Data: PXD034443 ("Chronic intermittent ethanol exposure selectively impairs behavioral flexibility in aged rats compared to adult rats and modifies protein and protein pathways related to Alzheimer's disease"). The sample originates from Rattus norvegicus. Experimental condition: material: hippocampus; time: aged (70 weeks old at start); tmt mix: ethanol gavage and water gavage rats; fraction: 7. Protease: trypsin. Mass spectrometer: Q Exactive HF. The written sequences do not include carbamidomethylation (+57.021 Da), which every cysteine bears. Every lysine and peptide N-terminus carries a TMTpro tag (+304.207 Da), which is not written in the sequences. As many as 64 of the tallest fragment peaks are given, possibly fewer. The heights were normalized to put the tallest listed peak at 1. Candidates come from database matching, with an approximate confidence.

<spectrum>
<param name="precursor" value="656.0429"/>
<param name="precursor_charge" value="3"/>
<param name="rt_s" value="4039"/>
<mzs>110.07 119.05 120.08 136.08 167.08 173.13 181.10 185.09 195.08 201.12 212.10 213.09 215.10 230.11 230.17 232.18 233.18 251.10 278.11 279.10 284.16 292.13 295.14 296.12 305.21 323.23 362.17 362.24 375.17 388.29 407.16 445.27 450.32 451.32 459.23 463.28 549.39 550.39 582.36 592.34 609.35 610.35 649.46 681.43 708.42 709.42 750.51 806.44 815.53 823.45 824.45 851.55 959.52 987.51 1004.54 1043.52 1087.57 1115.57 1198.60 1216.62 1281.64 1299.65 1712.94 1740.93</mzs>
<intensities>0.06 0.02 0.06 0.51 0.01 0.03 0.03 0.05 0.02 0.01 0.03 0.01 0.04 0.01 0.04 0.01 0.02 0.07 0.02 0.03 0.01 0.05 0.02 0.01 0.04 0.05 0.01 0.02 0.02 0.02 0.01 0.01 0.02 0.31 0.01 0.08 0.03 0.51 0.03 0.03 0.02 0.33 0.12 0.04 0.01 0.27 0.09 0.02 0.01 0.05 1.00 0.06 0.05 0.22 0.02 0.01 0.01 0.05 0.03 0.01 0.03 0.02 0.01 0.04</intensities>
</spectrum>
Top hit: GTFVDYQTTVVK - confident
Mods: only the fixed ones; Elemental formula: C78[13C]14H146N16[15N]4O26; Theoretical neutral mass: 1965.1068 Da; Bond coverage: 11 of 11
Marked peaks: 451.32 -> y1 | 550.39 -> y2 | 649.46 -> y3 | 750.51 -> y4 | 851.55 -> y5 | 362.24 -> b1 | 463.28 -> b2 | 610.35 -> b3 | 709.42 -> b4 | 824.45 -> b5 | 987.51 -> b6 | 1115.57 -> b7 | 1216.62 -> b8 | 445.27 -> b2-H2O | 592.34 -> b3-H2O | 806.44 -> b5-H2O | 1198.60 -> b8-H2O | 1299.65 -> b9-H2O | 582.36 -> a3 | 681.43 -> a4 | 959.52 -> a6 | 1087.57 -> a7 | 173.13 -> int. TV-CO | 201.12 -> int. TV | 212.10 -> int. QT-H2O | 215.10 -> int. VD | 230.11 -> int. QT | 251.10 -> int. DY-CO | 279.10 -> int. DY | 292.13 -> int. YQ | 362.17 -> int. FVD | 407.16 -> int. DYQ | 120.08 -> immonium F | 136.08 -> immonium Y | 305.21 -> whole tag